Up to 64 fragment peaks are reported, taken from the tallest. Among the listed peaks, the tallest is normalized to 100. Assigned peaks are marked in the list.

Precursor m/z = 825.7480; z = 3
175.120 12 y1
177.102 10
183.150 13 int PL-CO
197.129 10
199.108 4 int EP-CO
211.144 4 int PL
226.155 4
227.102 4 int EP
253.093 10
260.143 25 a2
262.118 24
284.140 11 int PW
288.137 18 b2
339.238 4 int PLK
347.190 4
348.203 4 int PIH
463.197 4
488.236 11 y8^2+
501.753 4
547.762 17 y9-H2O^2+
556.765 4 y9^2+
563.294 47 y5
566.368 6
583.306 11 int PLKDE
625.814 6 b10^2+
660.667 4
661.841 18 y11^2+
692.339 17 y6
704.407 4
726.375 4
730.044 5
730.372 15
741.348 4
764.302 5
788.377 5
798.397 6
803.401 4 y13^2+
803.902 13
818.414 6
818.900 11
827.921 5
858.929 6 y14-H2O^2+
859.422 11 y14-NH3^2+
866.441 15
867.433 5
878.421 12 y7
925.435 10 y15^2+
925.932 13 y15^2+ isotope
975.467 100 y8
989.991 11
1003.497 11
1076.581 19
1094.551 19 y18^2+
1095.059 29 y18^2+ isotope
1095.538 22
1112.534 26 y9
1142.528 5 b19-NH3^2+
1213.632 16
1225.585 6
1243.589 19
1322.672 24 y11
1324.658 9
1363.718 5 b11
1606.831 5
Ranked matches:
* LC[Propionamide]PLKDEPWPIHPWEPGSFR (confidence 75%)
* other (confidence 25%)
Precursor neutral mass: 2474.222 Da

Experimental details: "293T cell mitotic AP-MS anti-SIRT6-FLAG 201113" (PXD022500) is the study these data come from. Biological source: Homo sapiens. The sample: strain: HEK293T; material: cells; treatment: paclitaxel (mitotic arrest); time: mitosis; medium: DMEM with 10% fetal bovine serum; extract: anti-FLAG immunoprecipitation, in-gel digest. Proteins were cut into peptides with trypsin. Spectra were acquired by HCD fragmentation; the instrument was Q Exactive HF.